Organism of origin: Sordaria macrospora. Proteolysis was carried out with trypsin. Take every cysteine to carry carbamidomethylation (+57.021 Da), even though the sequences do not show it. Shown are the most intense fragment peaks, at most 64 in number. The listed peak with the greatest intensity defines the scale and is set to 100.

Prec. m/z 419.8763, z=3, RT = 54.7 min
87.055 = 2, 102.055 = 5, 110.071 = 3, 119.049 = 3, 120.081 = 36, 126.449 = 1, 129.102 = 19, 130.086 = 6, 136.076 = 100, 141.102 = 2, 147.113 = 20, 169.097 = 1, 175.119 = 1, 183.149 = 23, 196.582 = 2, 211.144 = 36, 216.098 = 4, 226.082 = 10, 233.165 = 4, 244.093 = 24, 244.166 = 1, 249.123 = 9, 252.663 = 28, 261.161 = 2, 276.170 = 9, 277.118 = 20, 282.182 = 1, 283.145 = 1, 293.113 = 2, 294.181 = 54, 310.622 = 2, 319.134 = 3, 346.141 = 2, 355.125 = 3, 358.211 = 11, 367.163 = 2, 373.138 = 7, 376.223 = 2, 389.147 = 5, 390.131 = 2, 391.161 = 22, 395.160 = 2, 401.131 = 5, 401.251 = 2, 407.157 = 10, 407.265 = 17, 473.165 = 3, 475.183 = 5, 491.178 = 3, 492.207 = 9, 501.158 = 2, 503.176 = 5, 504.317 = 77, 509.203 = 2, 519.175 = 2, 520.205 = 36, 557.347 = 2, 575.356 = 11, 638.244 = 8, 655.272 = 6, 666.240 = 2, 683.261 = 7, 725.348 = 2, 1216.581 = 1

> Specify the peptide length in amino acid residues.
It contains 10 residues.

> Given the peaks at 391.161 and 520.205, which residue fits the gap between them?
Here the gap is 129.044, a match for glutamate (E) with its residue mass of 129.043.

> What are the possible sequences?
FENEYAPLFK (confidence 99%)

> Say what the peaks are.
136.076 Imm-Y
504.317 y4+
294.181 y2+
520.205 b4+
120.081 Imm-F
211.144 int PL
252.663 y4++
244.093 int EN
183.149 int PL-CO
391.161 b3+
147.113 y1+
277.118 b2+
129.102 y1-H2O+
407.265 y3+
358.211 int PLF
575.356 y5+
407.157 int NEY
226.082 int EN-H2O
492.207 a4+
249.123 a2+
276.170 y2-H2O+
373.138 int ENE
683.261 b5+
655.272 a5+
130.086 y1-NH3+
389.147 int NEY-H2O
102.055 Imm-E
503.176 b4-NH3+
233.165 int LF-CO
216.098 int EN-CO
355.125 int ENE-H2O
87.055 Imm-N
666.240 b5-NH3+
261.161 int LF
141.102 int AP-CO
293.113 int EY
169.097 int AP
282.182 int APL